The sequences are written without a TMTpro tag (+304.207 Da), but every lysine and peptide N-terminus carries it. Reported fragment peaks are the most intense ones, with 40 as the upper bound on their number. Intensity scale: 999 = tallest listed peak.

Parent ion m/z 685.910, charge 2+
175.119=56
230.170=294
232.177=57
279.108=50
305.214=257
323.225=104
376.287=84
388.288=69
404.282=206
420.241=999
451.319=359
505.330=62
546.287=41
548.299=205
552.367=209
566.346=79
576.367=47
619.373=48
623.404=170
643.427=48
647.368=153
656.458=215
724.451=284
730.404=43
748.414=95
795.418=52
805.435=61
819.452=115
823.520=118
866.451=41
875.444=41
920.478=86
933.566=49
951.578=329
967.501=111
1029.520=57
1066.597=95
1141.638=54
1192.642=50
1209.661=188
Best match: N[Deamidated]QVTATK (high)
PTMs: deamidation on N1; Formula: C47[13C]14H105N11[15N]4O19; Calculated mass: 1369.8062 Da; Intensity explained: 60%; Bonds covered: 6 of 6; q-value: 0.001; Species: Mus musculus; Observed mass: 1369.805 Da; Order not shown by the fragments: none
Annotated peaks:
| m/z | ion |
|---|---|
| 305.214 | whole tag |
| 420.241 | b1 |
| 451.319 | y1 |
| 548.299 | b2 |
| 552.367 | y2 |
| 619.373 | a3 |
| 623.404 | y3 |
| 647.368 | b3 |
| 724.451 | y4 |
| 730.404 | b4-H2O |
| 748.414 | b4 |
| 819.452 | b5 |
| 823.520 | y5 |
| 933.566 | y6-H2O |
| 951.578 | y6 |

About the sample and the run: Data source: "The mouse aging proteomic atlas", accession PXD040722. The specimen is from Mus musculus. Proteins were subjected to digestion with trypsin. MS used: Orbitrap Fusion Lumos.